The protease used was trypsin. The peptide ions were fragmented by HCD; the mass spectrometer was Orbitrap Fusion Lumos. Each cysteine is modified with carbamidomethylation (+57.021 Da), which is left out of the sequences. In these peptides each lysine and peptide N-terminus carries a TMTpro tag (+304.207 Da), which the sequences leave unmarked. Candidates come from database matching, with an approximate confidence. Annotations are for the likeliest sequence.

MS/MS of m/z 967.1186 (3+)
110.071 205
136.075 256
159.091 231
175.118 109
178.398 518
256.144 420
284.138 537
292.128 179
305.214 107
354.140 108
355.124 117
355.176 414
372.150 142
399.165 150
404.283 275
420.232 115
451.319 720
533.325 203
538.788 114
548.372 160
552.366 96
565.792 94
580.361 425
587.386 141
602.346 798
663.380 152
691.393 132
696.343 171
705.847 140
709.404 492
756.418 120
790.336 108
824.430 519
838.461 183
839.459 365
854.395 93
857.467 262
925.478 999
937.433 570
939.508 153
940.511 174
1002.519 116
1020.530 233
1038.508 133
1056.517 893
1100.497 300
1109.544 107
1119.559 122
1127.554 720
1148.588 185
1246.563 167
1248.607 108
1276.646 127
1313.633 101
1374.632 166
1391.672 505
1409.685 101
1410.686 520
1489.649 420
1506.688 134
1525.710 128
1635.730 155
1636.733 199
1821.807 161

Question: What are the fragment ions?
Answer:
- 451.319: y1 +K
- 580.361: y2 +E
- 709.404: y3 +E
- 824.430: y4 +D
- 925.478: y5 +T
- 1056.517: y6 +M
- 1127.554: y7 +A
- 1313.633: y8 +W
- 1410.686: y9 +P
- 705.847: y9++
- 1525.710: y10 +D
- 404.283: b1 +V
- 533.325: b2 +E
- 854.395: b5 +S[Phospho]PG
- 1246.563: b8 +TYQ
- 1374.632: b9 +Q
- 1489.649: b10 +D
- 691.393: y3-H2O
- 1038.508: y6-H2O
- 1109.544: y7-H2O
- 1636.733: y11-NH3
- 602.346: b3-H3PO4
- 756.418: b5-H3PO4
- 857.467: b6-H3PO4
- 937.433: b6-H2O
- 1020.530: b7-H3PO4
- 1148.588: b8-H3PO4
- 1276.646: b9-H3PO4
- 1391.672: b10-H3PO4
- 256.144: internal PW-CO
- 284.138: internal PW
- 292.128: internal YQ
- 355.176: internal PWA
- 372.150: internal QQD
- 399.165: internal DPW
- 136.075: imm Y
- 159.091: imm W
- 305.214: cleaved tag

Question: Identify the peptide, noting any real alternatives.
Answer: VES[Phospho]PGTYQQDPWAMTDEEK, probability 99%

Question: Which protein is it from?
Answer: AH receptor-interacting protein (AIP, O00170), residues 157 to 175.